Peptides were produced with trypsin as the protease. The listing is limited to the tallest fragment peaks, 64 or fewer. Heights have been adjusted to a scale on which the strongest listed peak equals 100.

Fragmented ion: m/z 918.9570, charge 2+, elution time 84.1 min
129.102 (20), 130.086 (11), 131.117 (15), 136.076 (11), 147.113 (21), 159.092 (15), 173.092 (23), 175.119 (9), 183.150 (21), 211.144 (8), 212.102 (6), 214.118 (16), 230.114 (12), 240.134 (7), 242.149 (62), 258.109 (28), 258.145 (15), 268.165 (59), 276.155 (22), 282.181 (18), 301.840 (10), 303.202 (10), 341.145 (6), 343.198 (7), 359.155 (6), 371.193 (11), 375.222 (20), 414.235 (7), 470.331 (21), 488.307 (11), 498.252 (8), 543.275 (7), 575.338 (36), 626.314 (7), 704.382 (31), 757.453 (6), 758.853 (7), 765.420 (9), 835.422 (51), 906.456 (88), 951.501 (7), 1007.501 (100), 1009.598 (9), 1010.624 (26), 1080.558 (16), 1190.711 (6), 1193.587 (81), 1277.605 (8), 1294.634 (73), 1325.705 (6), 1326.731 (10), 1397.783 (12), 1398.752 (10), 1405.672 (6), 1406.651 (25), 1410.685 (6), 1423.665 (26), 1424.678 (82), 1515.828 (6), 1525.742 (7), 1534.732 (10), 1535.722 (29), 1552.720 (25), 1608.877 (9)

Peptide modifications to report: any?
No, none.

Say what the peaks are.
y(1)-H2O at 129.10 | y(1)-NH3 at 130.09 | y(1) at 147.11 | W immonium at 159.09 | b(2) at 173.09 | int(QE-CO) at 230.11 | int(IQ) at 242.15 | int(QE) at 258.11 | y(2)-H2O at 258.15 | b(3)-H2O at 268.17 | y(2) at 276.16 | int(QET-H2O) at 341.15 | int(TIQ) at 343.20 | int(QET) at 359.16 | int(IQE) at 371.19 | y(3) at 375.22 | b(4) at 414.24 | y(4) at 488.31 | b(5) at 543.28 | y(5) at 575.34 | b(6)-H2O at 626.31 | y(6) at 704.38 | y(7) at 835.42 | y(8) at 906.46 | y(9) at 1007.50 | y(10) at 1193.59 | y(11)-NH3 at 1277.61 | y(11) at 1294.63 | y(12)-H2O at 1405.67 | y(12)-NH3 at 1406.65 | y(12) at 1423.67

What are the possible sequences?
1) ATIQETWTAMESLVEK: 0.99

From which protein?
NADP-dependent oxidoreductase domain-containing protein (SMACR_04649, A0A8S8ZGR5), residues 253 to 268.

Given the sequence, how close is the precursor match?
The mass error is +1.1 ppm, as the calculated m/z is 918.9560.